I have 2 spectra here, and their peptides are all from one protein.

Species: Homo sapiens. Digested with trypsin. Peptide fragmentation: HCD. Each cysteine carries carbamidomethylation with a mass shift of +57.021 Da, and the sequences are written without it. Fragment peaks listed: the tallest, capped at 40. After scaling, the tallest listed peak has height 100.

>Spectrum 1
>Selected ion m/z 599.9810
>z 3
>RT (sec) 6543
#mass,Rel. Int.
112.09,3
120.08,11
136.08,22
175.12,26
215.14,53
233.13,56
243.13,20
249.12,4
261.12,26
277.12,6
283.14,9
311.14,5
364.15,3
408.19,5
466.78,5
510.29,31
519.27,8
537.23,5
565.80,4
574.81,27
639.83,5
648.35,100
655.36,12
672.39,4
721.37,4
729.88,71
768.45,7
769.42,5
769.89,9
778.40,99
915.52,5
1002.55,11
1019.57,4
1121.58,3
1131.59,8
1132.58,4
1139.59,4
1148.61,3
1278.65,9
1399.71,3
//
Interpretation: LEPYFESFINNLRR
Probability: 99%
Alternative assignments: none in contention
Assigned peaks: y10(2+) (648.35), y12(2+) (778.40), y11(2+) (729.88), int. PY-CO (233.13), a2 (215.14), y8(2+) (510.29), y9(2+) (574.81), int. PY (261.12), y1 (175.12), Imm-Y (136.08), b2 (243.13), y5-NH3 (655.36), y8-NH3 (1002.55), Imm-F (120.08), y12-NH3(2+) (769.89), int. YF-CO (283.14), y10-NH3 (1278.65), y12(3+) (519.27), y9-NH3 (1131.59), y6-NH3 (768.45), int. FE (277.12), y10-NH3(2+) (639.83), int. PYF (408.19), int. EPYF (537.23), int. YF (311.14), y7-NH3 (915.52), y7(2+) (466.78), int. FE-CO (249.12), y8 (1019.57), y5 (672.39), Imm-R-NH3 (112.09), y9 (1148.61), int. FES (364.15)

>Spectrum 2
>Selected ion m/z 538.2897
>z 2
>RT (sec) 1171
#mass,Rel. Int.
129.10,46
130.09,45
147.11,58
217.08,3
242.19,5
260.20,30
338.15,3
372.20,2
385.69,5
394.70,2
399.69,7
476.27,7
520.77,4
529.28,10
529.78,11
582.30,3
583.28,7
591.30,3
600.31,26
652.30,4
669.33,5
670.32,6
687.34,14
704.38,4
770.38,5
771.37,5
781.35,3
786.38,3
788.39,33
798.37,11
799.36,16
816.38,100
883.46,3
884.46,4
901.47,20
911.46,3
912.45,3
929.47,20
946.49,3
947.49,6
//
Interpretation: QSRLDSELK
Probability: 99%
Alternative assignments: none in contention
Assigned peaks: b7 (816.38), y1 (147.11), y1-H2O (129.10), y1-NH3 (130.09), a7 (788.39), y2 (260.20), b5 (600.31), a8 (901.47), b8 (929.47), b7-NH3 (799.36), b6 (687.34), b7-H2O (798.37), precursor-NH3(2+) (529.78), precursor-H2O(2+) (529.28), y4 (476.27), b7-H2O(2+) (399.69), b5-NH3 (583.28), b6-NH3 (670.32), y2-H2O (242.19), b6-H2O (669.33), y6 (704.38), b8-NH3 (912.45), int. SE (217.08), b8-H2O (911.46), b5-H2O (582.30), y5 (591.30), b3 (372.20)

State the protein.
Keratin, type II cytoskeletal 1 (KRT1, P04264).

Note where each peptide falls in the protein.
LEPYFESFINNLRR (227-240), QSRLDSELK (249-257).

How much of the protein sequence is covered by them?
The coverage comes to 23 of 644 residues, or 4%.